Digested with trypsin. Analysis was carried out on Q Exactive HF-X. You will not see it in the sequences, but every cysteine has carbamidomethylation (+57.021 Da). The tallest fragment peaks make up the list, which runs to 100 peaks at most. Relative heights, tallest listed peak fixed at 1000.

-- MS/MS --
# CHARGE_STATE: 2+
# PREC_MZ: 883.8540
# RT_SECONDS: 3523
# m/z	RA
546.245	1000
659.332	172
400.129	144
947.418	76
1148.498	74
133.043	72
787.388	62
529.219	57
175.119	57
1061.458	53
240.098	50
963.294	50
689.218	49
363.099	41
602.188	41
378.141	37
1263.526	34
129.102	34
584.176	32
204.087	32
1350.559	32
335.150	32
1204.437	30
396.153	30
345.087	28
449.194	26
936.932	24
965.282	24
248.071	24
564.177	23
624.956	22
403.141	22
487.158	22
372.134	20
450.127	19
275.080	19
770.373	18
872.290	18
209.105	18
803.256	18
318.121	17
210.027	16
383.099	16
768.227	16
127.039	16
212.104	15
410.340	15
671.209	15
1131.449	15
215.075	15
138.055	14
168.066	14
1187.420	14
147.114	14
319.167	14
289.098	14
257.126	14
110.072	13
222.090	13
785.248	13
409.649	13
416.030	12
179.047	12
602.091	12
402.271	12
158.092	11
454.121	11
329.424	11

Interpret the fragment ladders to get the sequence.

A precursor at m/z 883.8540 with charge 2+ means a neutral mass of 1765.693 Da.

Beginning at water plus a proton (19.018), read the y ions from the C-terminus:
y1 175.119: +156.101 = R
y2 335.150: +160.031 = C(+57.02)
y3 449.194: +114.044 = N
y4 546.245: +97.051 = P
y5 659.332: +113.087 = L/I
y6 787.388: +128.056 = Q
y7 947.418: +160.030 = C(+57.02)
y8 1061.458: +114.040 = N
y9 1148.498: +87.040 = S
y10 1263.526: +115.028 = D
y11 1350.559: +87.033 = S
From the last y ion to the whole peptide (MH+): 416.14 = an unresolved gap

So far the sequence reads (416.14 Da)SDSNCQLPNCR, with masses in place of the unread parts. L stands for leucine or isoleucine, which have the same mass.

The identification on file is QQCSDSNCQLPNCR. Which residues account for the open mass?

The gap of 416.14 is QQC[Carbamidomethyl], calculated 416.148.
Calculated mass 1765.693 Da; observed 1765.693 Da.

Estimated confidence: high
Identified fragments:
ion	m/z
C(cam) immonium	133.043
y1-NH3+	158.092
y1+	175.119
internal-PN	212.104
b2-NH3+	240.098
internal-CS	248.071
b2+	257.126
internal-NC	275.080
internal-QC	289.098
y2-NH3+	318.121
y2+	335.150
internal-CSD-H2O	345.087
internal-CSD	363.099
internal-PNC	372.134
b3-NH3+	400.129
internal-NCQ	403.141
y3+	449.194
internal-CSDS	450.127
b4-NH3+	487.158
y4-NH3+	529.219
y4+	546.245
b5-NH3+	602.188
y5+	659.332
b6-NH3+	689.218
y6-NH3+	770.373
y6+	787.388
b7-NH3+	803.256
y7+	947.418
b8-NH3+	963.294
y8+	1061.458
y9+	1148.498
b10-NH3+	1204.437
y10+	1263.526
y11+	1350.559